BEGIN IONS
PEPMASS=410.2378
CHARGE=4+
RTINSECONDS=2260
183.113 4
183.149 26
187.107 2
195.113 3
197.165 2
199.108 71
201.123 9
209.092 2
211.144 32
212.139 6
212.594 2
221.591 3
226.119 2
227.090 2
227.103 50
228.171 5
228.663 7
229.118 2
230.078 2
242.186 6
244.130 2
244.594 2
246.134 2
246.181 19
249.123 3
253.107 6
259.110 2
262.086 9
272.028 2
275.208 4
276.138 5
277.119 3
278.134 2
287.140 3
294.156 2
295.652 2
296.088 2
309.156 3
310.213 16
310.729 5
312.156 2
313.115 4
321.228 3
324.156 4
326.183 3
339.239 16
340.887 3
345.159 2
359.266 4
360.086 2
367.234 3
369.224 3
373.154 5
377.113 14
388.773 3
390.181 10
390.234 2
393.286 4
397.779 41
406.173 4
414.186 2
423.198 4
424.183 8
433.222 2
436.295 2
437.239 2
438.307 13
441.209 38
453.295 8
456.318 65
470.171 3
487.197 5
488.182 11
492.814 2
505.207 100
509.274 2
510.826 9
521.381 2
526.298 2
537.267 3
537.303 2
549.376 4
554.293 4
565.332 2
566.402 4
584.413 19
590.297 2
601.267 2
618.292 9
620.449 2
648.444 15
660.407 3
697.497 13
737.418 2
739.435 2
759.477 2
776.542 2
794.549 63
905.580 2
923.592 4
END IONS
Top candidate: KM[Oxidation]NDLPEPLKPLVK (confidence 99%)
Modified residues: oxidation on M2 | Calculated monoisotopic mass: 1636.9222 Da | Precursor mass error: -0.1 ppm | Intensity explained: 85% | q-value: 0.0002 | Source protein: ATP synthase subunit alpha (atpA, Q8KAW8) | Location: 315-328 | Measured neutral mass: 1636.922 Da
Marked peaks:
183.15  internal-LP-CO
199.11  internal-PE-CO
201.12  internal-DL-CO
209.09  internal-PE-H2O
211.14  internal-LP
212.14  b2-CH4SO
227.10  internal-PE
228.17  y2-H2O
228.66  y4^2+
229.12  internal-DL
230.08  internal-ND
242.19  internal-LK
244.59  b4-NH3^2+
246.18  y2
253.11  b4^2+
259.11  b2-NH3
262.09  internal-M[Oxidation]N
276.14  b2
310.21  internal-PLV
324.16  internal-PEP
326.18  b3-CH4SO
339.24  internal-PLK
340.89  y9^3+
359.27  y3
373.15  b3-NH3
377.11  internal-M[Oxidation]ND
390.18  b3
397.78  y7^2+
414.19  b7-NH3^2+
436.30  internal-PLKP
437.24  internal-LPEP
438.31  y4-H2O
441.21  b4-CH4SO
453.30  y8-H2O^2+
456.32  y4
487.20  b4-H2O
488.18  b4-NH3
505.21  b4
510.83  y9^2+
549.38  internal-PLKPL
554.29  b5-CH4SO
565.33  internal-PEPLK
584.41  y5
590.30  a5
601.27  b5-NH3
618.29  b5
648.44  internal-PLKPLV
697.50  y6
794.55  y7
905.58  y8-H2O
923.59  y8

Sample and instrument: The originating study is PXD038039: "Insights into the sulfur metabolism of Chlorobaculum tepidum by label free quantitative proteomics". Material from Chlorobaculum tepidum TLS was analysed. Sample details: material: extracellular sulfur globules; time: 40 hours post incubation. Peptides were produced with trypsin as the protease. Method used for fragmentation: HCD.